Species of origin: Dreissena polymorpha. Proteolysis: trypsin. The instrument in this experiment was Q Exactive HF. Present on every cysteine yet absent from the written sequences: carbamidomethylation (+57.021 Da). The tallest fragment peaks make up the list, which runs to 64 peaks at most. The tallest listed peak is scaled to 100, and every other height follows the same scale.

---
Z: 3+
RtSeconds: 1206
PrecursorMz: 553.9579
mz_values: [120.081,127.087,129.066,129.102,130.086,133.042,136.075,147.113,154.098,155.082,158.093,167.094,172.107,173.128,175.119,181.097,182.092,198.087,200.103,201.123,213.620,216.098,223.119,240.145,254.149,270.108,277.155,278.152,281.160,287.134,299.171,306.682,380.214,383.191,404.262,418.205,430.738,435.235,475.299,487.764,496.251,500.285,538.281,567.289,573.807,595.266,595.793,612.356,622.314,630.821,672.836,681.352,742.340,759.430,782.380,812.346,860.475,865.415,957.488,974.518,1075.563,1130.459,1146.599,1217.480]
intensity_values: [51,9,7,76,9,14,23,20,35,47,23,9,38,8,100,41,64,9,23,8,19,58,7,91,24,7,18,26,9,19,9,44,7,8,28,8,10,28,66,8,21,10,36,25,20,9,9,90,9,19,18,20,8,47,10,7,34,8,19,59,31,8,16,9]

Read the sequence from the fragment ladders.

A neutral mass of 1658.852 Da follows from the precursor at m/z 553.9579 with charge 3+.

From a start of water plus a proton (19.018), the y ions read from the C-terminal end:
y1 175.119: +156.101 = R
y3 404.262: +229.143 = a gap consistent with K + T
y4 475.299: +71.037 = A
y5 612.356: +137.057 = H
y6 759.430: +147.074 = F
y7 860.475: +101.045 = T
y8 974.518: +114.043 = N
y9 1075.563: +101.045 = T
y10 1146.599: +71.036 = A
Going from the last y ion to the whole peptide (MH+): 513.26 = a gap of unknown composition

Series: b; read from: N-terminus; start: a proton (1.007):
b2 200.103: +199.096 = a gap consistent with A + Q
b3 299.171: +99.068 = V

Joining the ladders at b 299.171 and y 1146.599: 215.10 = a gap consistent with N + T, or Q + S

Sequence with mass gaps: [199.096 Da]V[215.10 Da]ATNTFHA[229.143 Da]R.

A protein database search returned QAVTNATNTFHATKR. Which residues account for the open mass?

QA weighs 199.096, for the gap of 199.096.
TN weighs 215.091, for the gap of 215.10.
TK weighs 229.143, for the gap of 229.143.
The peptide's calculated mass is 1658.849 Da.

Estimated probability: 99%
Identified fragments:
mz,ion
175.119,y1
612.356,y5
475.299,y4
182.092,b2-H2O
974.518,y8
216.098,internal TN
120.081,immonium F
759.430,y6
306.682,y5++
172.107,a2
538.281,y9++
860.475,y7
1075.563,y9
404.262,y3
567.289,b6-H2O
158.093,y1-NH3
200.103,b2
496.251,b5-H2O
681.352,y12++
573.807,y10++
630.821,y11++
287.134,internal TNA
957.488,y8-NH3
672.836,y12-NH3++
1146.599,y10
430.738,y7++
782.380,b8-H2O
198.087,internal TN-H2O
281.160,b3-H2O
622.314,y11-NH3++
299.171,b3
383.191,b4-NH3
173.128,internal VT-CO
201.123,internal VT
487.764,y8++
380.214,y6++